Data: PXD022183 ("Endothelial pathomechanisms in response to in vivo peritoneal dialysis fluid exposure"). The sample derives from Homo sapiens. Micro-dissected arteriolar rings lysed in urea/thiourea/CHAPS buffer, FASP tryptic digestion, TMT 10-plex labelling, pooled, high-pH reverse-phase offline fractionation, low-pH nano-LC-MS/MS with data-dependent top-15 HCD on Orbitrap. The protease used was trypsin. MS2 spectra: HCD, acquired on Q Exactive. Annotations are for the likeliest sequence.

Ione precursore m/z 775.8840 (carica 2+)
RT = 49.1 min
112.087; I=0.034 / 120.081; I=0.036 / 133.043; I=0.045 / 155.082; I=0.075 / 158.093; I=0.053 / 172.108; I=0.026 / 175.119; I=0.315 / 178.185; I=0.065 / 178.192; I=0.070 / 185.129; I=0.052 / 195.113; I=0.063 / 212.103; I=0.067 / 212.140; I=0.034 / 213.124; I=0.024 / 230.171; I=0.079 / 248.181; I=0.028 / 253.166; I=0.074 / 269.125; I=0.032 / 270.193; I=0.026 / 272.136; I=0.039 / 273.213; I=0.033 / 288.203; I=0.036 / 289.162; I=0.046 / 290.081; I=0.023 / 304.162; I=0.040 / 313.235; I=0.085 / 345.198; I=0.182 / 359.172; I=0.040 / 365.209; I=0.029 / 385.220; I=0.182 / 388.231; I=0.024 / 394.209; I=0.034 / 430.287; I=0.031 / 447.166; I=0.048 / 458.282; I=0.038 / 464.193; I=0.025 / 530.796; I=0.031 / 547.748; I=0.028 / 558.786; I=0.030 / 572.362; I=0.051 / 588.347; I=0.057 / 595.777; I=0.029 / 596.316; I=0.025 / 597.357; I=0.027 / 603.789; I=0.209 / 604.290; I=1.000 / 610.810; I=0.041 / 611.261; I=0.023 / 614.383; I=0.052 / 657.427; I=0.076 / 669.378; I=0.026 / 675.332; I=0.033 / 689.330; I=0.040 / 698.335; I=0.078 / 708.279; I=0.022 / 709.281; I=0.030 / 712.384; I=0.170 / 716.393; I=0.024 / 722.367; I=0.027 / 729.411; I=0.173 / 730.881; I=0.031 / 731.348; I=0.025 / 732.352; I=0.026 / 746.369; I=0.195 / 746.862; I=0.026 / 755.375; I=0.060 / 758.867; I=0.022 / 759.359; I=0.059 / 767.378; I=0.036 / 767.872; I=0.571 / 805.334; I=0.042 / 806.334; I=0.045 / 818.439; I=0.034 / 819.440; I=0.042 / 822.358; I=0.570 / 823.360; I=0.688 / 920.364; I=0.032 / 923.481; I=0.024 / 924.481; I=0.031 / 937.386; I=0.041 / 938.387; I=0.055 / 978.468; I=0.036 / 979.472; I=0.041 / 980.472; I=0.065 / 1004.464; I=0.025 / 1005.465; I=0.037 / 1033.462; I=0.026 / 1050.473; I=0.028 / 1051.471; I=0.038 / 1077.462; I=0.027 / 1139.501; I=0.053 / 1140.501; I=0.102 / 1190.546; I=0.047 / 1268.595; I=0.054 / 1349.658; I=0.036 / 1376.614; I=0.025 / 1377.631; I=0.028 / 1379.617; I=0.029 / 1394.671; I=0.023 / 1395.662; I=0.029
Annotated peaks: y1 (175.12); y2 (304.16); y3 (464.19); y4 (611.26); y6 (822.36); y7 (937.39); y9(2+) (603.79); b1 (345.20); b2 (458.28); b3 (614.38); b4 (729.41); y1-17 (158.09); y3-17 (447.17); y5-17 (708.28); y6-17 (805.33); y7-17 (920.36); b3-17 (597.36); b4-17 (712.38); b6-17 (923.48); a2 (430.29); p-17(2+) (767.38); internal PNF (359.17); internal IRD (385.22); imm(R-17) (112.09); imm(F) (120.08); imm(C(cam)) (133.04); whole tag (230.17)
Best match: [TMT6plex]-DIRDPNFC[Carbamidomethyl]ER
Estimated probability: 0.99
Calculated mass: 1549.7510 Da | Precursor mass error: +1.6 ppm | Intensity explained: 33% | Bond coverage: 8 of 9 | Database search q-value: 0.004 | Precursor neutral mass: 1549.753 Da